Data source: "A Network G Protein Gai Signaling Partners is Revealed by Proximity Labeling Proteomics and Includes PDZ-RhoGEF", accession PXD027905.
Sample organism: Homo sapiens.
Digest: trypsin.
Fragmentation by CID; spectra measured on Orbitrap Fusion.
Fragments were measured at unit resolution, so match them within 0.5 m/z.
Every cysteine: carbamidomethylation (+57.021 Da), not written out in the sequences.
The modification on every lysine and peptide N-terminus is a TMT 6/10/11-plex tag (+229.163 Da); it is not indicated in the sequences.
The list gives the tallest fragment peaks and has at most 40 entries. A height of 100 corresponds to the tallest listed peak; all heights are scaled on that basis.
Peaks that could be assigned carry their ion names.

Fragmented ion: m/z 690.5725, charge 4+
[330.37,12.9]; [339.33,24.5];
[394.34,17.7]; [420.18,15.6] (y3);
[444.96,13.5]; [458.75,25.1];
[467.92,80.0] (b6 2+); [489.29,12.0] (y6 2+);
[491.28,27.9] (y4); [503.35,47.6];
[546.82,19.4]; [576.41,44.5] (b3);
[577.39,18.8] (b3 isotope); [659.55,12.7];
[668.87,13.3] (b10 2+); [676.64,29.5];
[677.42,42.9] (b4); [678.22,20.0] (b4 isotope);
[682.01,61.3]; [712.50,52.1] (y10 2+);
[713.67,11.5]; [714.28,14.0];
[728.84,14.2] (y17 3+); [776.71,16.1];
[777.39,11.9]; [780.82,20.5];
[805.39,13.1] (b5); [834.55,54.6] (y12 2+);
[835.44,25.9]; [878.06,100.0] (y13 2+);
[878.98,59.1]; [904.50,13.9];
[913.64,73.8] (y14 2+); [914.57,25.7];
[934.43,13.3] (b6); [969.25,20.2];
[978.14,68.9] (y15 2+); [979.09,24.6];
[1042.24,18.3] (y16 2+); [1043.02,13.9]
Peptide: SQMTQEASDEAEDMKEAMNR
How sure: confident
Other possibilities: none close
Chemical formula: C104[13C]8H185N29[15N]2O43S3 | Monoisotopic mass: 2758.2614 Da | Matched intensity: 57% | Protein match: Ankycorbin (RAI14, Q9P0K7) | Neutral mass: 2758.261 Da